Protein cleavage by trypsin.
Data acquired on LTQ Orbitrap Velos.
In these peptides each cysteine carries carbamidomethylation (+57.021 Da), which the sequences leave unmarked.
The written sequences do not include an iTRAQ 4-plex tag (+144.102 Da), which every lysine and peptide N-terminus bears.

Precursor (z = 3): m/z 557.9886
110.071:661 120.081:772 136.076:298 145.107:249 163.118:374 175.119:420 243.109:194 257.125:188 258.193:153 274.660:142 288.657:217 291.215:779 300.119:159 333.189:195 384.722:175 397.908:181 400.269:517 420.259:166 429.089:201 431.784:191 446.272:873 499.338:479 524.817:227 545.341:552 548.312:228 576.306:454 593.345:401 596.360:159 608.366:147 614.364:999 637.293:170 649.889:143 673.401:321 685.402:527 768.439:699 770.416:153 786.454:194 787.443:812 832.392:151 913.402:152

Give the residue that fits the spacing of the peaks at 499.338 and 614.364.
Here the gap is 115.026, a match for aspartate (D) with its residue mass of 115.027.

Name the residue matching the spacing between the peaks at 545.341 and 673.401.
Difference 128.060, in line with glutamine (Q) (residue mass 128.059).

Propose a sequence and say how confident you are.
LAAVDATVNQVLASR
Chance of being right: 0.99
Alternative assignments: nothing close

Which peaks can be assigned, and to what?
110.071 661 unknown
120.081 772 unknown
136.076 298 unknown
145.107 249 unknown
163.118 374 unknown
175.119 420 y1
243.109 194 int(NQ)
257.125 188 unknown
258.193 153 b1
274.660 142 unknown
288.657 217 unknown
291.215 779 unknown
300.119 159 unknown
333.189 195 y3
384.722 175 unknown
397.908 181 unknown
400.269 517 b3
420.259 166 unknown
429.089 201 unknown
431.784 191 unknown
446.272 873 y4
499.338 479 b4
524.817 227 unknown
545.341 552 y5
548.312 228 unknown
576.306 454 unknown
593.345 401 unknown
596.360 159 unknown
608.366 147 unknown
614.364 999 b5
637.293 170 unknown
649.889 143 unknown
673.401 321 y6
685.402 527 b6
768.439 699 b7-H2O
770.416 153 y7-NH3
786.454 194 b7
787.443 812 y7
832.392 151 unknown
913.402 152 unknown

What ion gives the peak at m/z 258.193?
At m/z 258.193 the ion is b1, which denotes the first residue (L), charge 1+.